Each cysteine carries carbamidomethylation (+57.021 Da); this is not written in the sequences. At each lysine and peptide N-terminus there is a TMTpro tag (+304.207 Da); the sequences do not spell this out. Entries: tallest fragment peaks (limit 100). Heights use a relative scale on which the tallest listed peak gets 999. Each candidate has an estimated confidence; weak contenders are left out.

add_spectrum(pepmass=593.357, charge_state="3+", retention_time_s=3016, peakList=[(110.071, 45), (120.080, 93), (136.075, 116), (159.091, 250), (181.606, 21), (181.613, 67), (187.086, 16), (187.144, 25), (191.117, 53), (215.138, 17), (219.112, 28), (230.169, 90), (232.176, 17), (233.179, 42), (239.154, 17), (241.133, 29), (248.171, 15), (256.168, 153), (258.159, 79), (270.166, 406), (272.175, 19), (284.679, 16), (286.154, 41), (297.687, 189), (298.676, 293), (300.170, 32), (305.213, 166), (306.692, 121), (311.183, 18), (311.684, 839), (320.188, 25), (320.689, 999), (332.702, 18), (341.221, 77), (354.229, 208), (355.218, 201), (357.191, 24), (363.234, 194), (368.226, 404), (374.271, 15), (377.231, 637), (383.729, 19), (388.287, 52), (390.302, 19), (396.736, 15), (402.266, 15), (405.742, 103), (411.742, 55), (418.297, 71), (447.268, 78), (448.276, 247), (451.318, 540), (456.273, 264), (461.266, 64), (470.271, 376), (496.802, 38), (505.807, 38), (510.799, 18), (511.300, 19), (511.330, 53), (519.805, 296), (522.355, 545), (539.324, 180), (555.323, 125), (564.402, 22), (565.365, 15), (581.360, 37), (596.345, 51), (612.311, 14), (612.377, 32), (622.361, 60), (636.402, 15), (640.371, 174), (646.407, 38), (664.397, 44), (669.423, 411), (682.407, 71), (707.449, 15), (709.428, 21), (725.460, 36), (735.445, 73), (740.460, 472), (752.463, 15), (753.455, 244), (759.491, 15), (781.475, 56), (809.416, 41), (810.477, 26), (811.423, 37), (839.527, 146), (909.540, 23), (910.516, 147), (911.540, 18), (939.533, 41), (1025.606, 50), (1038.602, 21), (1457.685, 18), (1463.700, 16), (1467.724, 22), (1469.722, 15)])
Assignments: 320.69 = b3^2, 311.68 = b3-H2O^2, 377.23 = b4^2, 522.36 = y2, 451.32 = y1, 740.46 = y4, 669.42 = y3, 270.17 = b2^2, 368.23 = b4-H2O^2, 470.27 = b5^2, 519.81 = b6^2, 159.09 = imm. W, 753.46 = b4, 539.32 = b2, 640.37 = b3, 305.21 = cleaved tag, 839.53 = y5, 555.32 = b7^2, 120.08 = imm. F, 258.16 = int. WV-CO, 735.45 = b4-H2O, 461.27 = b5-H2O^2, 622.36 = b3-H2O, 191.12 = int. AF-CO, 511.33 = a2, 1025.61 = y6, 110.07 = imm. H, 939.53 = b5, 286.15 = int. WV, 725.46 = a4, 612.38 = a3, 300.17 = int. LW, 219.11 = int. AF, 187.14 = int. TL-CO, 357.19 = int. WVA, 1038.60 = b6, 272.18 = int. LW-CO, 511.30 = b6-H2O^2+i, 911.54 = a5, 510.80 = b6-H2O^2, 215.14 = int. TL, 374.27 = a1, 402.27 = b1
Interpretation: PHTLWVAFAK
Reliability: confident, 99%
Not ruled out: none close
Explained intensity: 69%
Backbone bonds with an ion: 9 of 9
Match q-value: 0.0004
From protein: Pre-mRNA-splicing factor SYF1 (XAB2, Q9HCS7)
Location: 394-403
Taxon: Homo sapiens
Residues whose order the peaks leave open: none

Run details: organism=Homo sapiens. Urea lysis, reduction and alkylation, chloroform-methanol precipitation, LysC/trypsin digestion, TMT labelling, basic pH reversed-phase fractionation (96 concatenated to 24, 12 analysed), LC-MS/MS on Orbitrap Eclipse. Sample details: material: Merkel cell carcinoma cells. Proteins were proteolysed with trypsin. For these measurements the instrument was Orbitrap Eclipse and fragmentation was done by HCD.